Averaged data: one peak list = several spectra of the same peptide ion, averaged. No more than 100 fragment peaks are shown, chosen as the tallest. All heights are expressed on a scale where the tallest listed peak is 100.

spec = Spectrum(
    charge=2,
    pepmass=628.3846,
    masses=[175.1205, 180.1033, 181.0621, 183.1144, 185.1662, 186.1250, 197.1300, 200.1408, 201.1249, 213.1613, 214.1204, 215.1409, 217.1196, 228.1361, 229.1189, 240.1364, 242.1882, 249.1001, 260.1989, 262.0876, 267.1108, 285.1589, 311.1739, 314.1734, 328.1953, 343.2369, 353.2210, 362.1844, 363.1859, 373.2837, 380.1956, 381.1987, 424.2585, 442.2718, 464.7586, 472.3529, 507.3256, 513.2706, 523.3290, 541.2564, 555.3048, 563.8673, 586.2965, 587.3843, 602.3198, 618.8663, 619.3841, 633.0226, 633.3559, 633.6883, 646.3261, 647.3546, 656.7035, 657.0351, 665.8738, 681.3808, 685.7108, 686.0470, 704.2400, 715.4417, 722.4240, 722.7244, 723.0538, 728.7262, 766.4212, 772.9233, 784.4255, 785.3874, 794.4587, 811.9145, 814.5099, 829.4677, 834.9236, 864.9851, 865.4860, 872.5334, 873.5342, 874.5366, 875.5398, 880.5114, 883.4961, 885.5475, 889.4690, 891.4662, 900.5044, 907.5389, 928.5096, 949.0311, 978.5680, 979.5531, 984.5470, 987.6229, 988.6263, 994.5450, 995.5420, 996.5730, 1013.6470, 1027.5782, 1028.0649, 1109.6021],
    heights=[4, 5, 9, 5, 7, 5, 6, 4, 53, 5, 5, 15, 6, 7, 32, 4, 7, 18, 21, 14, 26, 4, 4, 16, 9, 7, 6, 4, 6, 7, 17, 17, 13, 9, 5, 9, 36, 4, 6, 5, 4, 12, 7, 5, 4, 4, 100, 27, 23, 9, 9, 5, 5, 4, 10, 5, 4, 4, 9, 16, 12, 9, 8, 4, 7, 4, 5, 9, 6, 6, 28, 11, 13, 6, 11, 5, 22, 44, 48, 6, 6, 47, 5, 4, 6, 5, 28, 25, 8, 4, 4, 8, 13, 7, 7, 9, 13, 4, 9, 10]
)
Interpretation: ELKAVQDVILK
Confidence: 99%
Alternatives: n/a
Modifications: none
Calculated mass: 1254.7547 Da
Matched intensity: 34%
Backbone bonds with an ion: 9 of 10
From protein: Bifunctional aldehyde-alcohol dehydrogenase AdhE (adhE, P0A9Q7)
Protein positions: 278-288
Taxon: Escherichia coli
Order taken from the database: L10-K11
Ions assigned: 260.1989 (y2), 373.2837 (y3), 472.3529 (y4), 587.3843 (y5), 715.4417 (y6), 814.5099 (y7), 885.5475 (y8), 1013.6470 (y9), 507.3256 (y9^2+), 563.8673 (y10^2+), 442.2718 (b4), 784.4255 (b7), 883.4961 (b8), 996.5730 (b9), 242.1882 (y2-H2O), 353.2210 (b3-H2O), 424.2585 (b4-H2O), 523.3290 (b5-H2O), 766.4212 (b7-H2O), 865.4860 (b8-H2O), 978.5680 (b9-H2O), 979.5531 (b9-NH3), 215.1409 (a2), 343.2369 (a3), 619.3841 (prec-H2O^2+)

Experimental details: Source species: Escherichia coli. Precursors were fragmented using HCD.